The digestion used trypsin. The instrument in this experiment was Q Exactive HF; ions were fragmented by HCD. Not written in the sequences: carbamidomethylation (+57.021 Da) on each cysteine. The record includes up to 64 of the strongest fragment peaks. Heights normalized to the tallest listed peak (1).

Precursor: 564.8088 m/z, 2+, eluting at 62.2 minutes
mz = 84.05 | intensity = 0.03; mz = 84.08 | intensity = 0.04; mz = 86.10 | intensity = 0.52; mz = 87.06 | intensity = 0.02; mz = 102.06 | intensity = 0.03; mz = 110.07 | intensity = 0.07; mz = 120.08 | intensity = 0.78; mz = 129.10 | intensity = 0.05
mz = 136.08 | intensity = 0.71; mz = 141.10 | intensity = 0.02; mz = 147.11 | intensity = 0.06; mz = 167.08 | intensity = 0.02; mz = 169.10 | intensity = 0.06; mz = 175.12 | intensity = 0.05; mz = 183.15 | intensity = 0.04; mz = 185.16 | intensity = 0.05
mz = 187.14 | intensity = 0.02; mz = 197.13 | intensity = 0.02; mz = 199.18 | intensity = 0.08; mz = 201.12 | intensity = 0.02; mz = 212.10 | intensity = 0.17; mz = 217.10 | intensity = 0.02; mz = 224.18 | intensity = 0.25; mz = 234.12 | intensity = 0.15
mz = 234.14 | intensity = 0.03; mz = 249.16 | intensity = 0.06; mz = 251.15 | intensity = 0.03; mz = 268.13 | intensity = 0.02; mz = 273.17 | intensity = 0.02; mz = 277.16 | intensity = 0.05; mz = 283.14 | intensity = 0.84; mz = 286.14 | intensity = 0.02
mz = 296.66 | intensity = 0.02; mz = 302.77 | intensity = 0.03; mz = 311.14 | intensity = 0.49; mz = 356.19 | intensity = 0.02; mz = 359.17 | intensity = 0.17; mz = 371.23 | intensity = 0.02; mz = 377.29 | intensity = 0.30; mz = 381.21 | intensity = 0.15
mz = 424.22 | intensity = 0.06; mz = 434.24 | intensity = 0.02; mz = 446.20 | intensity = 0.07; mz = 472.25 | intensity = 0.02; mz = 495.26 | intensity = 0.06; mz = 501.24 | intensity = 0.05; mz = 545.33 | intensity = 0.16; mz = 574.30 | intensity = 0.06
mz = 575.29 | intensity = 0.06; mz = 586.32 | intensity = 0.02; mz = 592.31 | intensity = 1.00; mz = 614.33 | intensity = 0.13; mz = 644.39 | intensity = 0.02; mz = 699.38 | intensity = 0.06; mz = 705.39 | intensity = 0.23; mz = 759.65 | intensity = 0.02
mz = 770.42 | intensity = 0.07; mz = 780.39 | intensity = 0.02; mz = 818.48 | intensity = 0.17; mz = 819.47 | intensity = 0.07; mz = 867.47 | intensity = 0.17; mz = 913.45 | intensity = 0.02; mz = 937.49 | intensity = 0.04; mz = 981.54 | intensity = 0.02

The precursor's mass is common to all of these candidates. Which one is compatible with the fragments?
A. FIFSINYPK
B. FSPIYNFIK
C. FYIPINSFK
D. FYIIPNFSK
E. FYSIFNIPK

FYIIPNFSK, candidate D.

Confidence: 99%
Peaks accounted for: 147.11 = y1; 234.14 = y2; 381.21 = y3; 495.26 = y4; 592.31 = y5; 296.66 = y5(2+); 705.39 = y6; 818.48 = y7; 981.54 = y8; 311.14 = b2; 424.22 = b3; 129.10 = y1-H2O; 574.30 = y5-H2O; 283.14 = a2; 212.10 = PN internal; 249.16 = YI-CO internal; 277.16 = YI internal; 446.20 = PNFS internal; 472.25 = IPNF internal; 84.08 = K-NH3 immonium; 86.10 = L/I immonium; 87.06 = N immonium; 120.08 = F immonium; 136.08 = Y immonium
Looks chimeric with: NFPALTYFR, charge 2, m/z 564.79; its peaks: 175.12 = y1; 359.17 = b3; 699.38 = y5; 770.42 = y6; 867.47 = y7